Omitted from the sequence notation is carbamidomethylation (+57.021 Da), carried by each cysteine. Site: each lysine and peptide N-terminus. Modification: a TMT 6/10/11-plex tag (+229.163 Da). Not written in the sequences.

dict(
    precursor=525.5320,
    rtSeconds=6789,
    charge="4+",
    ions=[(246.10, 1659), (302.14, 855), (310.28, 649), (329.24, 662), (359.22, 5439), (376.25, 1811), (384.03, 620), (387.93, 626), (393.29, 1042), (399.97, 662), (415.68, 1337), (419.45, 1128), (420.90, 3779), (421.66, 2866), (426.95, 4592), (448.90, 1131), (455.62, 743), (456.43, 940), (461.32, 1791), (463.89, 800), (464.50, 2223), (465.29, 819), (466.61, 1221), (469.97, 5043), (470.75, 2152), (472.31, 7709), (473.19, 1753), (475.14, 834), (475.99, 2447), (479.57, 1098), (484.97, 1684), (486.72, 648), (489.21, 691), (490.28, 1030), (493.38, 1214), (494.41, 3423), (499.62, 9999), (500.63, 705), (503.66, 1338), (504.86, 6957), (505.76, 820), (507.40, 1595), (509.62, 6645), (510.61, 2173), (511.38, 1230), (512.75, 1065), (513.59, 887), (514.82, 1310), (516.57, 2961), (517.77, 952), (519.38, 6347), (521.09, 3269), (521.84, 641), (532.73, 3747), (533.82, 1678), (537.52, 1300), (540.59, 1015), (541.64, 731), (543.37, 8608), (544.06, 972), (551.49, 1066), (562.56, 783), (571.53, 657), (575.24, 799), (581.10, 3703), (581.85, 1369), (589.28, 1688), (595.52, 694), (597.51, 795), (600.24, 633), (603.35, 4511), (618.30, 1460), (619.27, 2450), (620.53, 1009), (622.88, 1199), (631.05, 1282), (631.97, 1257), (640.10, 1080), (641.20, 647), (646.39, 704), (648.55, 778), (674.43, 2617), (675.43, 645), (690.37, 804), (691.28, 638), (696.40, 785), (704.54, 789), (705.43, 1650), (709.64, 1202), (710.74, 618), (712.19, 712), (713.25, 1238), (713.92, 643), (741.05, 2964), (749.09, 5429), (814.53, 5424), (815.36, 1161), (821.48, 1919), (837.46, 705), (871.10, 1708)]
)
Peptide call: GM(ox)LHQDHITFAMLLAR
Probability: 0.98
Chemical formula: C90[13C]4H152N25[15N]O24S2; Calculated mass: 2098.1019 Da; Precursor error: -1.4 ppm; Cleavages seen: 8 of 15; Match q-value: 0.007; Source protein: Cytoplasmic dynein 1 heavy chain 1 (DYNC1H1, Q14204); Order taken from the database: G1-H7, A15-R16
Peak annotations: 246.10 (y2) | 359.22 (y3) | 426.95 (b9^3+) | 472.31 (y4) | 473.19 (y4 13C) | 499.62 (b11^3+) | 519.38 (a3) | 521.09 (p-H2O^4+) | 532.73 (b7^2+) | 543.37 (b12^3+) | 589.28 (b8^2+) | 603.35 (y5) | 640.10 (b9^2+) | 674.43 (y6) | 675.43 (y6 13C) | 749.09 (b11^2+) | 814.53 (b12^2+) | 821.48 (y7) | 871.10 (b13^2+)

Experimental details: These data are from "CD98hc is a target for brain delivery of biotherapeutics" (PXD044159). Sample from Homo sapiens. The enzyme used for digestion was trypsin. The peptide ions were fragmented by CID; the mass spectrometer was Orbitrap Fusion. Expect fragment mass errors of up to 0.5 m/z.